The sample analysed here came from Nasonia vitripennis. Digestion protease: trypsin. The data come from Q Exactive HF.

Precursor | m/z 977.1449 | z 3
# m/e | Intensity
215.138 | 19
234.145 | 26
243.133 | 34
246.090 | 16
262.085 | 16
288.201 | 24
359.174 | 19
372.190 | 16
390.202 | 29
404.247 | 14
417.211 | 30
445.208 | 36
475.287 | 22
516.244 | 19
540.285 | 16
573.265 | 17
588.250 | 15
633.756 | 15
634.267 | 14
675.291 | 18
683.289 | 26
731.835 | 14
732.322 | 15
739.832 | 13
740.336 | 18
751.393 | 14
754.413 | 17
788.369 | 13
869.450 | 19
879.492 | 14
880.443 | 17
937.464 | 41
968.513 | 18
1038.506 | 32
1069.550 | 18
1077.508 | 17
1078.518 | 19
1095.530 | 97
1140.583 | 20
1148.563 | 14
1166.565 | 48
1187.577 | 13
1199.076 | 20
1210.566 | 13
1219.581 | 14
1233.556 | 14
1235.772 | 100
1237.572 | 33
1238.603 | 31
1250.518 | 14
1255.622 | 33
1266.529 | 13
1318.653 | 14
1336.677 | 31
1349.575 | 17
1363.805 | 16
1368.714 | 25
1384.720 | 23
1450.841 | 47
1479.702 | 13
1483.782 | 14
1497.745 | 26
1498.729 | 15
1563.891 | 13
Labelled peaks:
y2: 288.201
y4: 540.285
y6: 754.413
y7: 869.450
y8: 968.513
y9: 1069.550
y10: 1140.583
y11: 1255.622
y12: 1368.714
y13: 1497.745
y21^2: 1199.076
y11-17: 1238.603
b4-17: 445.208
b5-17: 516.244
b6-17: 573.265
Proposed peptide: QYGLAGANDWENLEIDATVDTIHDLR
Posterior probability: 90%
Close rivals: none
Chemical formula: C127H193N35O45 | Calculated monoisotopic mass: 2928.3890 Da | Error: +8.2 ppm | Explained intensity: 23% | Cleavages seen: 11 of 25 | Precursor neutral mass: 2928.413 Da